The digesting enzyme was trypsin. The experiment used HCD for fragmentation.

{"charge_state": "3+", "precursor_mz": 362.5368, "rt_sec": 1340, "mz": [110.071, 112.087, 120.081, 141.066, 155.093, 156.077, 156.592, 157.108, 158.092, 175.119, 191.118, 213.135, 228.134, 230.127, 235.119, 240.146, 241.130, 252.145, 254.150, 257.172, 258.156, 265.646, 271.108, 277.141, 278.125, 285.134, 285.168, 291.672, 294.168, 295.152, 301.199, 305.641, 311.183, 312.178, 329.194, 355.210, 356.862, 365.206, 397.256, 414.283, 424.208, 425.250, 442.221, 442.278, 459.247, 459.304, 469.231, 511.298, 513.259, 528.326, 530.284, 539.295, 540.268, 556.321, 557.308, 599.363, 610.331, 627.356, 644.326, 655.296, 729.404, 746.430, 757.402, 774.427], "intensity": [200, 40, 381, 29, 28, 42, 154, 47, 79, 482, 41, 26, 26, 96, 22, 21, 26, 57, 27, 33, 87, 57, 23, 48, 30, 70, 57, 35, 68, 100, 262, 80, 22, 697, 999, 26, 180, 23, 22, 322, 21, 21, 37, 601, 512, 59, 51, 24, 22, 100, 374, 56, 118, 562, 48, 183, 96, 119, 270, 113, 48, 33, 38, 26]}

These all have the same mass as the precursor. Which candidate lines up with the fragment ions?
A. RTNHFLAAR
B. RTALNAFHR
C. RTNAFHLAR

The answer is B. Matched b and y ions per candidate: 2 for A, 14 for B and 2 for C.

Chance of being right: 99%
Fragment assignments: 175.119 y1+ | 312.178 y2+ | 156.592 y2++ | 459.247 y3+ | 230.127 y3++ | 530.284 y4+ | 265.646 y4++ | 644.326 y5+ | 258.156 b2+ | 329.194 b3+ | 442.278 b4+ | 556.321 b5+ | 627.356 b6+ | 774.427 b7+ | 157.108 y1-H2O+ | 158.092 y1-NH3+ | 294.168 y2-H2O+ | 295.152 y2-NH3+ | 442.221 y3-NH3+ | 513.259 y4-NH3+ | 240.146 b2-H2O+ | 241.130 b2-NH3+ | 311.183 b3-H2O+ | 425.250 b4-NH3+ | 539.295 b5-NH3+ | 610.331 b6-NH3+ | 301.199 a3+ | 414.283 a4+ | 528.326 a5+ | 599.363 a6+ | 746.430 a7+ | 356.862 p-NH3+++ | 228.134 int. LN | 285.134 int. FH | 110.071 imm. H | 112.087 imm. R-NH3 | 120.081 imm. F